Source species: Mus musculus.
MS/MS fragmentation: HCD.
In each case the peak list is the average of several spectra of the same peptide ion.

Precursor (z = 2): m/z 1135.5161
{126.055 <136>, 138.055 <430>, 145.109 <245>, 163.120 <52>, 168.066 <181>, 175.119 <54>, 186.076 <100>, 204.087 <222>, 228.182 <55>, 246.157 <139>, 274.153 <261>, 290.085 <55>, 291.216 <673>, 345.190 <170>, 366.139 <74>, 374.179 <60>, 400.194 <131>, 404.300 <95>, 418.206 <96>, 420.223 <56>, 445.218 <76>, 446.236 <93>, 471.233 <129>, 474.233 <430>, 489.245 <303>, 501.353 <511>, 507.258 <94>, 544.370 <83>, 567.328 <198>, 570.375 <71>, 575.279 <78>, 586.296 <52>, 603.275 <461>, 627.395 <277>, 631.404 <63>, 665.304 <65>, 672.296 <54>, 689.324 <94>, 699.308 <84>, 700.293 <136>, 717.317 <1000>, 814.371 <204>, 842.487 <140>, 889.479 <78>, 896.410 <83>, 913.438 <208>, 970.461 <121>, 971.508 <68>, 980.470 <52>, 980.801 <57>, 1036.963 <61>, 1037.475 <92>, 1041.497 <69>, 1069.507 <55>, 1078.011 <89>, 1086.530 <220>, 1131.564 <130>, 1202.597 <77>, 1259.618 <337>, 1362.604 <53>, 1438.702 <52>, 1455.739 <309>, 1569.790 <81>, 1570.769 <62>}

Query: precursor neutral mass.
2269.018 Da, where the mass equals 2 times (m/z − 1.00728).

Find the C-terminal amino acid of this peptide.
Lysine, K.

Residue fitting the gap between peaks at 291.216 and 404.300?
The gap is 113.084, which matches leucine or isoleucine (L/I), residue mass 113.084.

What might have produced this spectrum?
[+144.1021]-EAEENPVGAC[+57.0215]ESQGS[+79.9663]PLK[+144.1021]
Confidence: 99%

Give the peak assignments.
ion	m/z
tag ion	145.109
a1	246.157
b1	274.153
C[+57.0215]E internal	290.085
y1	291.216
b2	345.190
y2	404.300
a3	446.236
b3	474.233
y3	501.353
y4-H3PO4	570.375
a4	575.279
b4	603.275
y5-H3PO4	627.395
a5	689.324
b5-H2O	699.308
b5-NH3	700.293
b5	717.317
b6	814.371
y7-H3PO4	842.487
b7-NH3	896.410
b7	913.438
b8	970.461
b9	1041.497
y8	1069.507
p-H3PO4^2+	1086.530
y9-H3PO4	1131.564
y10-H3PO4	1202.597
y11-H3PO4	1259.618
y13-H3PO4	1455.739
y14-H3PO4	1569.790
y14-H3PO4 13C	1570.769

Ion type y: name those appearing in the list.
y1, y2, y3 and y8.

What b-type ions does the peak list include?
b1, b2, b3, b4, b5, b6, b7, b8 and b9.